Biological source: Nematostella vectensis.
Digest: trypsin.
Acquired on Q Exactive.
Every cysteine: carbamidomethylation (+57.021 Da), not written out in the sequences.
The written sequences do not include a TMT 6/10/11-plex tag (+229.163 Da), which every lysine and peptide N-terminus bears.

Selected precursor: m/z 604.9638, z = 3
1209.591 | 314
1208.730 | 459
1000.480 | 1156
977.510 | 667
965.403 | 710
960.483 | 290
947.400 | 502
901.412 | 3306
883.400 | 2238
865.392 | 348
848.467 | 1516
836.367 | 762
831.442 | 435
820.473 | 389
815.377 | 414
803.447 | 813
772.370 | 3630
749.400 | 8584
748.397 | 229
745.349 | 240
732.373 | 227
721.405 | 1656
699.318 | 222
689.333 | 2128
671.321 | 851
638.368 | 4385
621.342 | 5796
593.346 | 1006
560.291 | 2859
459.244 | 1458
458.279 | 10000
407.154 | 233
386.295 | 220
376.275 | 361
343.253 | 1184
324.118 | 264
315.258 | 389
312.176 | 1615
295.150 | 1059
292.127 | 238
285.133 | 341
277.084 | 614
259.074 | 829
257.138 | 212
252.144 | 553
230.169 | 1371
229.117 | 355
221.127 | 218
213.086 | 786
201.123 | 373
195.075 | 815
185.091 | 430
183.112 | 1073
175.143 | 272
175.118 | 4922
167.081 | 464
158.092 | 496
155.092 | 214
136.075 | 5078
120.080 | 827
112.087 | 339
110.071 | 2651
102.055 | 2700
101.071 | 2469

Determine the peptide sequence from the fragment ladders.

The precursor ion at m/z 604.9638 carries charge 3+, so its neutral mass is 1811.870 Da.

From the C-terminus, the y series, with water plus one proton (19.018) as its origin:
y1 175.118: +156.100 = R
y2 312.176: +137.058 = H
y3 459.244: +147.068 = F
y4 560.291: +101.047 = T
y5 689.333: +129.042 = E
y6 836.367: +147.034 = M(+15.99)
y7 965.403: +129.036 = E
From the final y ion to the whole peptide (MH+): 847.47 = a gap of unknown composition

Stepping through the b ions from the N-terminus, beginning from a proton (1.007):
b1 343.253: +342.246 = L/I with the terminal +229.16
b2 458.279: +115.026 = D
b3 621.342: +163.063 = Y
b4 749.400: +128.058 = Q
b5 848.467: +99.067 = V
b6 977.510: +129.043 = E

The match is the peptide LDYQVEM[+15.9949]ETFHR. Its calculated mass is 1811.872 Da. Caveat: nothing in these steps tells L from I.

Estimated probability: 0.99
Fragment assignments: 101.071 -> imm(Q); 102.055 -> imm(E); 110.071 -> imm(H); 112.087 -> imm(R-NH3); 120.080 -> imm(F); 136.075 -> imm(Y); 158.092 -> y1-NH3; 175.118 -> y1; 201.123 -> internal VE-CO; 229.117 -> internal VE; 230.169 -> tag ion; 257.138 -> internal FH-CO; 259.074 -> internal EM[+15.9949]-H2O; 277.084 -> internal EM[+15.9949]; 285.133 -> internal FH; 292.127 -> internal YQ; 295.150 -> y2-NH3; 312.176 -> y2; 315.258 -> a1; 343.253 -> b1; 407.154 -> internal DYQ; 458.279 -> b2; 459.244 -> y3; 560.291 -> y4; 593.346 -> a3; 621.342 -> b3; 671.321 -> y5-H2O; 689.333 -> y5; 721.405 -> a4; 732.373 -> b4-NH3; 749.400 -> b4; 772.370 -> y6-CH4SO; 820.473 -> a5; 831.442 -> b5-NH3; 836.367 -> y6; 848.467 -> b5; 901.412 -> y7-CH4SO; 947.400 -> y7-H2O; 960.483 -> b6-NH3; 965.403 -> y7; 977.510 -> b6; 1000.480 -> y8-CH4SO